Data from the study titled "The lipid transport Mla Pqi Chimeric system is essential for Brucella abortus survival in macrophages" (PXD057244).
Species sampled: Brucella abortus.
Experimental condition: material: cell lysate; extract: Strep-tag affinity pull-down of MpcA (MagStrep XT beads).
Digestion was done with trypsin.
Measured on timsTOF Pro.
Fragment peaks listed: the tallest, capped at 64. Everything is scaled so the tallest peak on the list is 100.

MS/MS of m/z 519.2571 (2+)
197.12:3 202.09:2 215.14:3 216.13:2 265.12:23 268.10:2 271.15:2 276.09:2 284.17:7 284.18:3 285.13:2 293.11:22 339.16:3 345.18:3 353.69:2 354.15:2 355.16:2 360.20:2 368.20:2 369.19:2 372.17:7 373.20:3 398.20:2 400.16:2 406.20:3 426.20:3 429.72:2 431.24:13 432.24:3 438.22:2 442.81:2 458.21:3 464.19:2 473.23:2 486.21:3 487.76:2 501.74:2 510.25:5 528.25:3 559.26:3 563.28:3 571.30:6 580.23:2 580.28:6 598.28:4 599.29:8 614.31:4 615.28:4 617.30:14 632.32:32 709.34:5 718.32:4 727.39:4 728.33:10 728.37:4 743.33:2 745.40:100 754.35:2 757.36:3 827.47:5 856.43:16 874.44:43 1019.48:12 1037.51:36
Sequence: YELNSFHK, confident, 99%
PTMs: none | Elemental formula: C48H68N12O14 | Calculated mass: 1036.4978 Da | Precursor error: +1.8 ppm | Matched intensity: 67% | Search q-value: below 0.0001 | Protein: Peptidase, M20/M25/M40 family (BruAb1_0118, Q57FQ0) | Residues: 447-454 | Measured neutral mass: 1036.500 Da | Order taken from the database: N4-S5, H7-K8
Explained peaks:
mz,ion
745.40,y6
874.44,y7
1037.51,precursor
632.32,y5
265.12,a2
293.11,b2
856.43,y7-H2O
431.24,y3
372.17,internal-SFH
284.17,y2
510.25,precursor-H2O 2+
728.37,y6-NH3
727.39,y6-H2O
614.31,y5-H2O
373.20,y6 2+
406.20,b3
354.15,internal-SFH-H2O